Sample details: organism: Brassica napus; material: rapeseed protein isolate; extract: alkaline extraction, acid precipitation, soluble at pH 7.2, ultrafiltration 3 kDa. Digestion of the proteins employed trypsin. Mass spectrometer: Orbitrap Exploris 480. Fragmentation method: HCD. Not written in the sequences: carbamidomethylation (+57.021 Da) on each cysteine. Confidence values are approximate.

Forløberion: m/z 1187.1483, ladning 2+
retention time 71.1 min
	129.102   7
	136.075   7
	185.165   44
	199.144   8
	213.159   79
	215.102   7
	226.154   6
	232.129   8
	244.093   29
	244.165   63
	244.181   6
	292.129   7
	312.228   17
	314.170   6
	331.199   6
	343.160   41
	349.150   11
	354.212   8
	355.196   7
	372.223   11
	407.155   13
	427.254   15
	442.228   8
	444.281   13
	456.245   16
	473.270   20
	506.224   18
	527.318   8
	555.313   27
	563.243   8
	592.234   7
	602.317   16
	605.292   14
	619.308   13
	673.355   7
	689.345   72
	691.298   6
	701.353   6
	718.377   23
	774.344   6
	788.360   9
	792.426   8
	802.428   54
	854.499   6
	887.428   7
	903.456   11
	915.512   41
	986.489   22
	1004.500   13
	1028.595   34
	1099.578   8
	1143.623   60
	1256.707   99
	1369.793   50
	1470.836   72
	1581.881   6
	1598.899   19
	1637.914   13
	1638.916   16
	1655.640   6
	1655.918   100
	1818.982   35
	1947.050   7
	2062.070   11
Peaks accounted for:
y15	1655.918
y11	1256.707
b2	213.159
y13	1470.836
y6	689.345
y2	244.165
y10	1143.623
y7	802.428
y12	1369.793
a2	185.165
y8	915.512
internal-VDQ	343.160
y16	1818.982
y9	1028.595
internal-DQ	244.093
b5	555.313
b6	718.377
b9-H2O	986.489
y4	473.270
y14	1598.899
internal-VDQY	506.224
b3	312.228
y5	602.317
y4-NH3	456.245
y15-H2O 13C	1638.916
b4	427.254
y15-H2O	1637.914
b9	1004.500
internal-DQY	407.155
y3	372.223
b8	903.456
internal-QYG	349.150
y18	2062.070
a5	527.318
y3-H2O	354.212
internal-VV	199.144
internal-VVDQ	442.228
b10-H2O	1099.578
internal-VD	215.102
y3-NH3	355.196
y1-H2O	129.102
internal-QY	292.129
y17	1947.050
imm(Y)	136.075
y14-NH3	1581.881
y2-H2O	226.154
internal-VVD	314.170
b6-NH3	701.353
Best candidate: IVVDQYGQTILDLLLSETQPK
Estimated confidence: 0.99
Modified residues: none
Elemental formula: C107H177N25O35
Monoisotopic mass: 2372.2839 Da
Precursor mass error: -0.8 ppm
Backbone bonds with an ion: 18 of 20